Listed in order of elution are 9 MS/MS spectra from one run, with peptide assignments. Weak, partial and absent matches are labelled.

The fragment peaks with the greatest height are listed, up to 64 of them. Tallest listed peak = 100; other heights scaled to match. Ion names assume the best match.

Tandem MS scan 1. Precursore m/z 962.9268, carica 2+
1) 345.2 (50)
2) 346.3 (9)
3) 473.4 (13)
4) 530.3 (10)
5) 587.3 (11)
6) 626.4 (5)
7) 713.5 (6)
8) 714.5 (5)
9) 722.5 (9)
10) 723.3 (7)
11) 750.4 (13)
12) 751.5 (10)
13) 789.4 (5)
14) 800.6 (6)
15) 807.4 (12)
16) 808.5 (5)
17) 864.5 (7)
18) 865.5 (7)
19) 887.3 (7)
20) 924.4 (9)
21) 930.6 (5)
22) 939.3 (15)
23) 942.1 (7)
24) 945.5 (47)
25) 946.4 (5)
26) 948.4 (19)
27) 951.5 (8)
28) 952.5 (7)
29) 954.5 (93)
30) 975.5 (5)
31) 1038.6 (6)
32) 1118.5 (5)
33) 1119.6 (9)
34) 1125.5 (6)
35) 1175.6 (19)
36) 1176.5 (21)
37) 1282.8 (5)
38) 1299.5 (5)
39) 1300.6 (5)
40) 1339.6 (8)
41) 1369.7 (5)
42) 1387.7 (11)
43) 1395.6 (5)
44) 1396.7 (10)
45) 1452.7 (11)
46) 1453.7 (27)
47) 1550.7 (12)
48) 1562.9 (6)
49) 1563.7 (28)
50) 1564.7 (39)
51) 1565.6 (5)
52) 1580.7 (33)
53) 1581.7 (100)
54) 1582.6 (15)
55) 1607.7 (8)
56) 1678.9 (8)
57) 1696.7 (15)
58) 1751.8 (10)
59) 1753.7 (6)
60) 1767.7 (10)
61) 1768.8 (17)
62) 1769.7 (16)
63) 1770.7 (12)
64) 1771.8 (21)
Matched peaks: y6+ = 626.4; y7+ = 713.5; y8+ = 800.6; y9+ = 887.3; y12+ = 1118.5; y13+ = 1175.6; y15+ = 1395.6; y16+ = 1452.7; y17+ = 1580.7; b1+ = 345.2; b2+ = 473.4; b3+ = 530.3; b4+ = 587.3; b5+ = 750.4; b6+ = 807.4; b7+ = 864.5; b8+ = 951.5; b9+ = 1038.6; b10+ = 1125.5; b12+ = 1299.5; y17-NH3+ = 1563.7; b6-H2O+ = 789.4; b13-NH3+ = 1369.7; a5+ = 722.5; b6+ isotope = 808.5
Best match: (tmt)-N(deam)QGGYGGSSSSSSYGSGR (confidence 98%)
Monoisotopic mass: 1923.8398 Da
Matched intensity: 31%
Backbone bonds with an ion: 12 of 17

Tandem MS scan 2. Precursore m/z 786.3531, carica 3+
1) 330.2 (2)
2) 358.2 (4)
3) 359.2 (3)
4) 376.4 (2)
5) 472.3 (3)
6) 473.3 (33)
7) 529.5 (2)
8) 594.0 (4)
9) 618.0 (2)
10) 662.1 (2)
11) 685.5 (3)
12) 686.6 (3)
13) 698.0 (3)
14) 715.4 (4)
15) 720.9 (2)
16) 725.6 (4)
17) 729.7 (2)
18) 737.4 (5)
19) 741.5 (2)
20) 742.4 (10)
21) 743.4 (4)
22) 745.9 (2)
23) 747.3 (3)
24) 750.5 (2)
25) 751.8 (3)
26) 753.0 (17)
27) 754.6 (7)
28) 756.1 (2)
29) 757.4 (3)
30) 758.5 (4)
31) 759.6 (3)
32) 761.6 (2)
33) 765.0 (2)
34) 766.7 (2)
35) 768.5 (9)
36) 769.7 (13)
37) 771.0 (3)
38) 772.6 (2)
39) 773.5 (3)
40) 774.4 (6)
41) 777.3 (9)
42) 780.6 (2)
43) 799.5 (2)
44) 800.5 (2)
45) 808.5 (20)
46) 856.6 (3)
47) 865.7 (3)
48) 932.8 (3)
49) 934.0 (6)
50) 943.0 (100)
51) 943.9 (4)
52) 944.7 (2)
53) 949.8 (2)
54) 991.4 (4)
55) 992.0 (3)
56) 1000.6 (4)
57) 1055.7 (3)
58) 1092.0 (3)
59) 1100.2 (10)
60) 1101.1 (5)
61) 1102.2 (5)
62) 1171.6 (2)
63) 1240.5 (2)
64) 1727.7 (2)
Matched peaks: y1+ = 376.4; y4+ = 715.4; y5+ = 772.6; y8++ = 472.3; y10++ = 529.5; y11++ = 594.0; y13++ = 751.8; y14++ = 808.5; y17++ = 943.0; b2+ = 473.3; b5+ = 742.4; b6+ = 856.6; b8+ = 1171.6; b13++ = 765.0; y5-H2O+ = 754.6; y17-H2O++ = 934.0; prec-H2O+++ = 780.6; b5+ isotope = 743.4
Best match: (tmt)-QDPGDNWEEGGGGGGGMEK(tmt) with a sodium ion in place of a proton (+21.982 Da); the site is not settled (confidence 90%)
Organism: Homo sapiens

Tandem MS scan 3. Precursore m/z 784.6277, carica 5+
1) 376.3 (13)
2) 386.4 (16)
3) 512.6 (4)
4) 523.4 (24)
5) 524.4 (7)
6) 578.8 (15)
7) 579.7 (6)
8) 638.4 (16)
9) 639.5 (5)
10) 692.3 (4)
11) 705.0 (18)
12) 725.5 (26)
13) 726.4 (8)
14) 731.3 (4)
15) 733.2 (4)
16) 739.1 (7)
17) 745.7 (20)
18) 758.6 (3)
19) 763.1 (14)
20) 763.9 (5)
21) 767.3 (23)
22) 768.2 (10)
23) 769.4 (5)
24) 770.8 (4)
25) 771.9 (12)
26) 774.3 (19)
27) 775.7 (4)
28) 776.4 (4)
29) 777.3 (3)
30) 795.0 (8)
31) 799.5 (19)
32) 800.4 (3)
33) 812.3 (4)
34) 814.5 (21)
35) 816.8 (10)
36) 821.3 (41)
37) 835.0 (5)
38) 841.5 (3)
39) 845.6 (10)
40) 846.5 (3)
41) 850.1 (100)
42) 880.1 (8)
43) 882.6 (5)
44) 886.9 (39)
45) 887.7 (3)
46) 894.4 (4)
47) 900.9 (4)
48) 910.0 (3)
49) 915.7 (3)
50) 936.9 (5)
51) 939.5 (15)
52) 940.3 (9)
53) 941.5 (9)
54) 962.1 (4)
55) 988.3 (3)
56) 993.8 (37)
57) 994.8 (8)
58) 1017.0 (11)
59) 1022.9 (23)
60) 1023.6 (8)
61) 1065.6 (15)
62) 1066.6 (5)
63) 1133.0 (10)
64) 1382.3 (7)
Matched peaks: y1+ = 376.3; y2+ = 523.4; y3+ = 638.4; y4+ = 725.5; b4++ = 578.8; b16+++ = 939.5; b17+++ = 993.8; b18+++ = 1022.9; b19+++ = 1065.6; b21+++ = 1133.0; y2+ isotope = 524.4; y3+ isotope = 639.5; y4+ isotope = 726.4
Best match: (tmt)-K(tmt)PK(tmt)DPEPPEK(tmt)EFTPYDYSQSDFK(tmt) as its M+1 isotope (confidence 85%)
Monoisotopic mass: 3917.1113 Da
Matched intensity: 28%
Backbone bonds with an ion: 8 of 22
Organism: Homo sapiens

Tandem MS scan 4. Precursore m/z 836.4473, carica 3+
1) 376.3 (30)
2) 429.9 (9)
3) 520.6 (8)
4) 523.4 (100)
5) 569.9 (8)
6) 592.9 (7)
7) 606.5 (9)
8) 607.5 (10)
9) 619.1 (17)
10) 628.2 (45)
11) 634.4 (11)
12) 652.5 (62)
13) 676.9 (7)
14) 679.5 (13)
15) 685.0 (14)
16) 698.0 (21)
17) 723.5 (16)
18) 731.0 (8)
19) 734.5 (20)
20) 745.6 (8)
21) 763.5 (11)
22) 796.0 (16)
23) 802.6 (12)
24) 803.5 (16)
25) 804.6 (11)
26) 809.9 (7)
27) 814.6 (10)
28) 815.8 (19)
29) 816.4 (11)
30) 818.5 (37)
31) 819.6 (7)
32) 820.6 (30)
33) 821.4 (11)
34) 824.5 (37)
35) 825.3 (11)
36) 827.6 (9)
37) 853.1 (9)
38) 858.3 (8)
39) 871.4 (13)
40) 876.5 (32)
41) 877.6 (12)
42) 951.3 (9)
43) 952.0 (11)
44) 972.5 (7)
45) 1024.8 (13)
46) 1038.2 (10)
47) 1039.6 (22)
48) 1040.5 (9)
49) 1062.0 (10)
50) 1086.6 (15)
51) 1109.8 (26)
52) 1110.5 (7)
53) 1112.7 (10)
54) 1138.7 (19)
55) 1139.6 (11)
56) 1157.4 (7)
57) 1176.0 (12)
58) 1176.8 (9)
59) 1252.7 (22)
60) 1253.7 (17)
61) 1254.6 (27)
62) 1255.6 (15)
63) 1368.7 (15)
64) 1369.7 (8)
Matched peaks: y6+ = 606.5; y8+ = 871.4; y9+ = 972.5; y10+ = 1086.6; y12+ = 1254.6; y12++ = 628.2; y13+ = 1368.7; y13++ = 685.0; y15++ = 815.8; b5+ = 763.5; b6+ = 876.5; b7+ = 1039.6; b7++ = 520.6; b8+ = 1138.7; b8++ = 569.9; b9+ = 1252.7; b13++ = 818.5; b15++ = 951.3; b16++ = 1024.8; b18++ = 1109.8; a4+ = 634.4; y14++ or y7+ = 734.5; b6+ isotope = 877.6; b7+ isotope = 1040.5; b8+ isotope = 1139.6; b9+ isotope = 1253.7; y12+ isotope = 1255.6; y13+ isotope = 1369.7
Best match: (tmt)-VGLYTIYVNPANTHQFAVGGR as its M+1 isotope (confidence 75%); (tmt)-VGLYTIYVN(deam)PANTHQFAVGGR (confidence 15%)
Organism: Homo sapiens

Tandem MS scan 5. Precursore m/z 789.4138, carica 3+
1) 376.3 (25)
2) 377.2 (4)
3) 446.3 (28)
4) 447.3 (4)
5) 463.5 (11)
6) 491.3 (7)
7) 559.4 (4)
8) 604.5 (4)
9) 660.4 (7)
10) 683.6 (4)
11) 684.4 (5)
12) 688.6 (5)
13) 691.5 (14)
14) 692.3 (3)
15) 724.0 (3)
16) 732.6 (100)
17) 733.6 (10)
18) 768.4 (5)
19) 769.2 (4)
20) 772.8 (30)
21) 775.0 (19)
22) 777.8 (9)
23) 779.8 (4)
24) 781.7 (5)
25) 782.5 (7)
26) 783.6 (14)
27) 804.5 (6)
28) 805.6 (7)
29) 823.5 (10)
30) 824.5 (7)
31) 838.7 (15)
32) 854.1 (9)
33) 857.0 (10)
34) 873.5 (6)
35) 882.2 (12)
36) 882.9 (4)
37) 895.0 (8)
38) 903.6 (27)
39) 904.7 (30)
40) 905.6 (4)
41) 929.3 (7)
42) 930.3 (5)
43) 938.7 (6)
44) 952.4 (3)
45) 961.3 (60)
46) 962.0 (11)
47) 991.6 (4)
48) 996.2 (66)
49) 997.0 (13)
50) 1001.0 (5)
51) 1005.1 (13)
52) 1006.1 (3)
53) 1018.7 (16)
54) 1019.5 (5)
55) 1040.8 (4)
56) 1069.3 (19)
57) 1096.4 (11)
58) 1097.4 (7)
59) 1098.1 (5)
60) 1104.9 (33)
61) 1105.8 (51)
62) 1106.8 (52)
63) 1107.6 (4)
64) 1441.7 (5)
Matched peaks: y1+ = 376.3; y2+ = 491.3; y3+ = 604.5; y4+ = 691.5; y5+ = 804.5; y6+ = 903.6; y10++ = 688.6; y13++ = 854.1; y14++ = 904.7; y15++ = 961.3; y16++ = 1018.7; b2+ = 446.3; b3+ = 559.4; b4+ = 660.4; b5+ = 823.5; b7+ = 991.6; b11++ = 732.6; b13++ = 838.7; b14++ = 882.2; b15++ = 938.7; b16++ = 996.2; y12++ or b12-H2O++ = 772.8; prec-H2O+++ = 783.6; y1+ isotope = 377.2; b2+ isotope = 447.3; y4+ isotope = 692.3
Best match: (tmt)-TDITYPAGFMDVISIDK(tmt) plus a sodium ion in place of a proton (+21.982 Da), site not determined (confidence 90%)
Organism: Homo sapiens

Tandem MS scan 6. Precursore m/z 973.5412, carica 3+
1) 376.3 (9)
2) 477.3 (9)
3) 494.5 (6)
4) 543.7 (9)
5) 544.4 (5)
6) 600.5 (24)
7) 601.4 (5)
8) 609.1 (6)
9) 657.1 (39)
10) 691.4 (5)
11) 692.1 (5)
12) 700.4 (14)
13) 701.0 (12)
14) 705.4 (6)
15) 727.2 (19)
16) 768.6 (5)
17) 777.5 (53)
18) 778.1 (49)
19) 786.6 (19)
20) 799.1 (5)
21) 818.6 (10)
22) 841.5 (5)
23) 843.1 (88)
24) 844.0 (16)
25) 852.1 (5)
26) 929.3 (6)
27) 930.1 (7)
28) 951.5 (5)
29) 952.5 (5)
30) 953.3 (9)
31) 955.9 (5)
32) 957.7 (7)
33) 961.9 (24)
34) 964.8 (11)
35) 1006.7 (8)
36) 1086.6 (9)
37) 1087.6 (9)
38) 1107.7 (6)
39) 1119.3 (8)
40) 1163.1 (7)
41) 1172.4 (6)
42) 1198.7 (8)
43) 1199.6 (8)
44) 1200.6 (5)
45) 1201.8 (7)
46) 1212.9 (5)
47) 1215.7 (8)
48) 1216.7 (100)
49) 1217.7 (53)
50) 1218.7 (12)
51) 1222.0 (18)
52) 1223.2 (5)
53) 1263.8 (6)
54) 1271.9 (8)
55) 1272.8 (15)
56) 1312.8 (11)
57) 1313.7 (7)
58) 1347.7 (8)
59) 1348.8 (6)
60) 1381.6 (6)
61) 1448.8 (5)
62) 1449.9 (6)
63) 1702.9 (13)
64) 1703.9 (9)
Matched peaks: y1+ = 376.3; y2+ = 477.3; y4+ = 705.4; y5+ = 818.6; y9+ = 1216.7; y9++ = 609.1; y10+ = 1347.7; y11+ = 1448.8; b3+ = 544.4; b8+ = 1086.6; b8++ = 543.7; b9++ = 600.5; b10+ = 1312.8; b10++ = 657.1; b11++ = 700.4; b13++ = 786.6; b14+ = 1702.9; b19++ = 1107.7; b20++ = 1172.4; b21++ = 1222.0; y9-H2O+ = 1198.7; y16-H2O++ = 957.7; b11-H2O++ = 691.4; b13-H2O++ = 777.5; b14-H2O++ = 843.1; b20-H2O++ = 1163.1; b21-H2O++ = 1212.9; b9+ or y9-NH3+ = 1199.6; y9+ isotope = 1217.7; b10+ isotope = 1313.7; y10+ isotope = 1348.8; b14+ isotope = 1703.9
Best match: (tmt)-LNSN(deam)TQVVLLSATMPSDVLEVTK(tmt) (confidence 55%); (tmt)-LNSNTQ(deam)VVLLSATMPSDVLEVTK(tmt) (confidence 25%); (tmt)-LN(deam)SNTQVVLLSATMPSDVLEVTK(tmt) (confidence 20%)
Organism: Homo sapiens

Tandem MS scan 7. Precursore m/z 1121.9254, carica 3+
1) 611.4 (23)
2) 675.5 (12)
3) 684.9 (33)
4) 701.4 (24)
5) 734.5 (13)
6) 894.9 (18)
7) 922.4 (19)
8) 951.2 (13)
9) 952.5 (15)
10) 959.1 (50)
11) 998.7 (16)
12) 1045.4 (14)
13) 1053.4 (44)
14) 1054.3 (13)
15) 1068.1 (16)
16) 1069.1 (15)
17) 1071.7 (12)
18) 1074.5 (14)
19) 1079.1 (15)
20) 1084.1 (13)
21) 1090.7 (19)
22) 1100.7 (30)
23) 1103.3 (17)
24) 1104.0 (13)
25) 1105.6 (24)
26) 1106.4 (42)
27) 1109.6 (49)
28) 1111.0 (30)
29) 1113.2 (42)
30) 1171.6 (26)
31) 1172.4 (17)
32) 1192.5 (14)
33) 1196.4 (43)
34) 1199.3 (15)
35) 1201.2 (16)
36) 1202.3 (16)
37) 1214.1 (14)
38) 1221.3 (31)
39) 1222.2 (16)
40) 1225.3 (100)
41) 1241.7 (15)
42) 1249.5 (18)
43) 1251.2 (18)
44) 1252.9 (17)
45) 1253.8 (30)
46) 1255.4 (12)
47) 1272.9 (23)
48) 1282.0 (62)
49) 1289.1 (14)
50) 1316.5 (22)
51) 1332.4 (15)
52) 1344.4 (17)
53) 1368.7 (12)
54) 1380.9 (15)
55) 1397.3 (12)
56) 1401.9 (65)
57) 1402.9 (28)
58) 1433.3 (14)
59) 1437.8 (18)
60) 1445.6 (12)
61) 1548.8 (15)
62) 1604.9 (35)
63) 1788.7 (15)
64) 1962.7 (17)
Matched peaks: y8+ = 1401.9; y8++ = 701.4; y14++ = 1071.7; y16++ = 1192.5; y17++ = 1221.3; b6+ = 922.4; b10+ = 1368.7; b10++ = 684.9; b11++ = 734.5; y8+ isotope = 1402.9
Best match: (tmt)-GMMDEEGNQFVAYFLPVEETLK(tmt)K(tmt) as its M+1 isotope (confidence 60%)

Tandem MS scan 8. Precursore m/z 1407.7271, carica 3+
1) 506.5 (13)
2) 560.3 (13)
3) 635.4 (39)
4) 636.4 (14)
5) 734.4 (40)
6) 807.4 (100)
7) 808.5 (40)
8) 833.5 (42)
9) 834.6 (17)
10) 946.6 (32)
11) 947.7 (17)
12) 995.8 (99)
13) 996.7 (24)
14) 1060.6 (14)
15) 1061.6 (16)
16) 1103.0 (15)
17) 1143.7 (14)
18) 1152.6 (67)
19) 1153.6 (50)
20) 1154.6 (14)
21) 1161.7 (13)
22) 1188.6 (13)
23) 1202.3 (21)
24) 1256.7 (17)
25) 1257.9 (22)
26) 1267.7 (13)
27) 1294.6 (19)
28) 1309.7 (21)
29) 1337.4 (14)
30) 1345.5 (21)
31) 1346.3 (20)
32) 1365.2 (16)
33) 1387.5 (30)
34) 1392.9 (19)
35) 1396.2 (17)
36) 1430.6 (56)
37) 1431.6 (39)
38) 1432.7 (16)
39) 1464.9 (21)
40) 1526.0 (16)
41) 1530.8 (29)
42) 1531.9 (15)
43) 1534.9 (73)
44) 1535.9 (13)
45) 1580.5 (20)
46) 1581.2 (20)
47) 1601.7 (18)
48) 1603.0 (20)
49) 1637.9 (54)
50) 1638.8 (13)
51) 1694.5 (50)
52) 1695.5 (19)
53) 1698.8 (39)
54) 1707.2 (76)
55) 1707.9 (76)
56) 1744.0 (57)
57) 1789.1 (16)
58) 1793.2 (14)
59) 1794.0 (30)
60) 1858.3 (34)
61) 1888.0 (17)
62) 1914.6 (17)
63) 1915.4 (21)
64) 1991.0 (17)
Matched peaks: y6+ = 807.4; y9+ = 1152.6; y10+ = 1267.7; y11+ = 1430.6; y14++ = 995.8; y16++ = 1103.0; y18++ = 1202.3; y20++ = 1309.7; y21++ = 1345.5; y25++ = 1581.2; y26++ = 1637.9; y27++ = 1694.5; y28++ = 1744.0; y29++ = 1793.2; y30++ = 1858.3; y31++ = 1914.6; b3+ = 635.4; b4+ = 734.4; b5+ = 833.5; b6+ = 946.6; b7+ = 1060.6; b8+ = 1161.7; b12+ = 1603.0; b19++ = 1294.6; b21++ = 1396.2; b23++ = 1534.9; b26++ = 1707.2; b27++ = 1789.1; b8-H2O+ = 1143.7; b9-H2O+ = 1256.7; b23-H2O++ = 1526.0; b26-H2O++ or b26-NH3++ = 1698.8; b3+ isotope = 636.4; y6+ isotope = 808.5; b5+ isotope = 834.6; b6+ isotope = 947.7; y9+ isotope = 1153.6; y11+ isotope = 1431.6
Best match: (tmt)-YLEVVLNTLQQ(deam)ASQAQVDK(tmt)SDYDMVDYLNELR as its M+1 isotope (confidence 45%); (tmt)-YLEVVLNTLQ(deam)QASQAQVDK(tmt)SDYDMVDYLNELR as its M+1 isotope (confidence 20%); (tmt)-YLEVVLNTLQQASQAQ(deam)VDK(tmt)SDYDMVDYLNELR as its M+1 isotope (confidence 10%); (tmt)-YLEVVLNTLQQASQ(deam)AQVDK(tmt)SDYDMVDYLNELR as its M+1 isotope (confidence 5%)

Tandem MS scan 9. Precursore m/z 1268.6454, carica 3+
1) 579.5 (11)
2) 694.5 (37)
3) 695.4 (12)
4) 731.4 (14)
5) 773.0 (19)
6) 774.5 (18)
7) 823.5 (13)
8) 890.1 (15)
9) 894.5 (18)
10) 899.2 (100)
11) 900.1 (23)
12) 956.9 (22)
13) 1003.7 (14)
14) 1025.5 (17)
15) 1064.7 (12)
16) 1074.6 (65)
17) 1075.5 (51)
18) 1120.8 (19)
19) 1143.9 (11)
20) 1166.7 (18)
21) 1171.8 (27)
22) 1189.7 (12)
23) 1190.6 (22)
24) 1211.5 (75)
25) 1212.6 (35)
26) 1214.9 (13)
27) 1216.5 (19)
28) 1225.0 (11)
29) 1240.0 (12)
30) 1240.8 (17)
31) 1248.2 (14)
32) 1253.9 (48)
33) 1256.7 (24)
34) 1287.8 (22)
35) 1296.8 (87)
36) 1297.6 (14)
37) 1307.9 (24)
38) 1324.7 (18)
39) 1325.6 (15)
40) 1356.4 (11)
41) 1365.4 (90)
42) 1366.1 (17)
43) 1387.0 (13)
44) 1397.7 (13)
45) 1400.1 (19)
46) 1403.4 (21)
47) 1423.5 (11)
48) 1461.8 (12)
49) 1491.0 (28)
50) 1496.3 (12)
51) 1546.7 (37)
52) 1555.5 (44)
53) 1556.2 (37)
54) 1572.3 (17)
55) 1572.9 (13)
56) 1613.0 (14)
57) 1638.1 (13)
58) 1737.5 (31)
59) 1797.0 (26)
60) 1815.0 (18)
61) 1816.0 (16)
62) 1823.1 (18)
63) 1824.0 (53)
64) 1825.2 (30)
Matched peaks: y9+ = 1074.6; y10+ = 1189.7; y13+ = 1797.0; y13++ = 899.2; y14++ = 956.9; y16++ = 1064.7; y18++ = 1171.8; y19++ = 1240.0; y20++ = 1296.8; y24++ = 1491.0; y25++ = 1555.5; y26++ = 1613.0; b3+ = 579.5; b4+ = 694.5; b5+ = 823.5; b6+ = 894.5; b7+ = 1025.5; b9+ = 1211.5; b10+ = 1324.7; b11+ = 1461.8; b11++ = 731.4; b19++ = 1307.9; b20++ = 1365.4; b24++ = 1572.3; b25++ = 1638.1; b28++ = 1815.0; y20-H2O++ = 1287.8; b4+ isotope = 695.4; y9+ isotope = 1075.5; b9+ isotope = 1212.6; b10+ isotope = 1325.6
Best match: (tmt)-TTFDEAMADLHTLSEDSYK(tmt)DSTLIMQLLR as its M+1 isotope (confidence 99%)
Monoisotopic mass: 3801.9211 Da
Matched intensity: 59%
Backbone bonds with an ion: 16 of 28
Organism: Homo sapiens

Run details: Sampled organism(s): Homo sapiens. The digesting enzyme was trypsin. The fragmentation method was CID, and the measurements were made on Orbitrap Fusion Lumos. The fragment scans are low resolution (about ±0.5 m/z).